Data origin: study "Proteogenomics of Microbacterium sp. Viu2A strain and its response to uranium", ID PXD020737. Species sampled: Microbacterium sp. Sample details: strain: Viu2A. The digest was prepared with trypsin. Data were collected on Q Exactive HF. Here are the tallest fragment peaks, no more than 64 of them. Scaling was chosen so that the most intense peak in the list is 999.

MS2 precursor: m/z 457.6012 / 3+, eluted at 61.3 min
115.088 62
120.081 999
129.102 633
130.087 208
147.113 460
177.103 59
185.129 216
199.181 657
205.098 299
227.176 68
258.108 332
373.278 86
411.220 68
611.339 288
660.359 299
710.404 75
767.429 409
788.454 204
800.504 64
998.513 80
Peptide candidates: {"ILAADVKGDDLLK": "90%"}
PTMs: none
Precursor error: +0.1 ppm
Backbone bonds with an ion: 5 of 12
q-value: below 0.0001
Peaks accounted for:
199.181: a2+
129.102: y1-H2O+
147.113: y1+
258.108: AAD internal
660.359: y6+
130.087: y1-NH3+
788.454: y7+
373.278: y3+
998.513: b10+
227.176: b2+